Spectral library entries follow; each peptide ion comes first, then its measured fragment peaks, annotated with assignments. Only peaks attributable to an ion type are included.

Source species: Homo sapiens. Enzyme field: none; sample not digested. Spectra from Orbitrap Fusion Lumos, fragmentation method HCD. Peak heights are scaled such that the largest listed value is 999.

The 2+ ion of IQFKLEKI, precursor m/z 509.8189
120.081,39 <imm F>
132.102,96 <y1+>
214.155,42 <a2+>
225.123,180 <b2-NH3+>
242.150,482 <b2+>
260.197,154 <y2+>
276.171,112 <int FK>
371.228,85 <y3-H2O+>
389.217,43 <b3+>
389.243,72 <y3+>
435.758,64 <b7-NH3++>
444.271,307 <b7++>
444.768,261 <y7-NH3++>
453.276,342 <y7++>
499.327,53 <int KLEK>
500.287,51 <b4-NH3+>
501.308,60 <precursor-NH3++>
502.324,123 <y4+>
517.312,56 <b4+>
518.297,133 <int FKLE>
630.420,154 <y5+>
759.433,142 <b6+>
777.488,999 <y6+>
887.536,132 <b7+>
888.522,206 <y7-NH3+>
905.546,405 <y7+>
P(correct): 0.99